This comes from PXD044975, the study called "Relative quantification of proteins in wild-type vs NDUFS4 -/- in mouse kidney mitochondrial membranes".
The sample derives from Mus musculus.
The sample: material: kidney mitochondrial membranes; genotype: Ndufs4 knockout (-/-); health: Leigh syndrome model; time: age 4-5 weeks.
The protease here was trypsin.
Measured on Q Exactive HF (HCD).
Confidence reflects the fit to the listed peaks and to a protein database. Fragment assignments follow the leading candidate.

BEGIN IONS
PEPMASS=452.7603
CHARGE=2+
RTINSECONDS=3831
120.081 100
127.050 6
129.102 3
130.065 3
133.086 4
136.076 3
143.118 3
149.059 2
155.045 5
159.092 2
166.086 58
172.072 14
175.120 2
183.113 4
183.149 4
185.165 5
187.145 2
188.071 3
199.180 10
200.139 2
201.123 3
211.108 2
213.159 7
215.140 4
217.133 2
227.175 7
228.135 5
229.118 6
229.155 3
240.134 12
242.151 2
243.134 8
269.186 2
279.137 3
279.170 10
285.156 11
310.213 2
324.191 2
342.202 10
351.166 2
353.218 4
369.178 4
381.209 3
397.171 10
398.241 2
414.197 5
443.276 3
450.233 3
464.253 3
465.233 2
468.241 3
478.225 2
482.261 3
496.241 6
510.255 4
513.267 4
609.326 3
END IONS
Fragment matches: [(166.086, "y1"), (279.170, "y2"), (172.072, "b2"), (285.156, "b3"), (414.197, "b4"), (513.267, "b5"), (155.045, "b2-NH3"), (397.171, "b4-NH3"), (496.241, "b5-NH3"), (609.326, "b6-NH3"), (185.165, "int. VL-CO"), (199.180, "int. LL-CO"), (200.139, "int. NL-CO"), (201.123, "int. EV-CO"), (211.108, "int. EV-H2O"), (213.159, "int. VL"), (215.140, "int. LE-CO"), (227.175, "int. LL"), (228.135, "int. NL"), (229.118, "int. EV"), (243.134, "int. LE"), (324.191, "int. LEV-H2O"), (342.202, "int. LEV"), (120.081, "imm(F)")]
Best candidate: GNLEVLLF
Assignment confidence: near certain
Modified residues: none; Chemical formula: C43H69N9O12; Calculated monoisotopic mass: 903.5066 Da; Matched intensity: 74%; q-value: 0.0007; Termini: one end was not made by the enzyme; Order not shown by the fragments: G1-N2